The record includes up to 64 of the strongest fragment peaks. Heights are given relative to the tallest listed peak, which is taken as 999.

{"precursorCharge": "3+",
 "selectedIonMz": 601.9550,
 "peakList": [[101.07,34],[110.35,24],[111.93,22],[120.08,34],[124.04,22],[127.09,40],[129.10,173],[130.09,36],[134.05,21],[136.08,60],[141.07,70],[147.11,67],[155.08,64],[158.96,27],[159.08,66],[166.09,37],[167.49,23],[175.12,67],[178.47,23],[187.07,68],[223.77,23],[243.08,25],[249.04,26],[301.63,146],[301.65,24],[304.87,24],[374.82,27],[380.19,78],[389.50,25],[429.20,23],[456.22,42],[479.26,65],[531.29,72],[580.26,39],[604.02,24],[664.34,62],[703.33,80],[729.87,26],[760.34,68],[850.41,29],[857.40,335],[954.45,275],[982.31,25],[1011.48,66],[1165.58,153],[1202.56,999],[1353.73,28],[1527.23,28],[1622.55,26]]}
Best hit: GEPGPAGVQGPPGPSGEEGK
Conf.: 90%
Molecular formula: C76H118N22O29
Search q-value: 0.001
Precursor neutral mass: 1802.843 Da
Matched peaks: 101.07 is immonium Q, 129.10 is y1-H2O, 130.09 is y1-NH3, 147.11 is y1, 159.08 is a2, 187.07 is b2, 380.19 is internal QGPP, 429.20 is y9^2, 479.26 is internal PGPAGV, 703.33 is y7, 760.34 is y8, 850.41 is b10, 857.40 is y9, 954.45 is y10, 1011.48 is y11

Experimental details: Species sampled: Xenopus laevis. The study characterises the protein composition of calvaria (frontoparietal) bone from metamorphic Xenopus laevis tadpoles, to compare variation between sister proteins produced by gene duplication. Bone matrix proteins were extracted sequentially with guanidine (E1) and then EDTA (E2) and analysed by shotgun proteomics. Recorded for this sample: material: calvaria bone (frontoparietal); time: stage NF60 (metamorphic tadpole). The protein sample was treated with trypsin for digestion. Instrument = Q Exactive HF-X. Processing: isotope clusters collapsed and converted to charge 1; other peaks left as measured.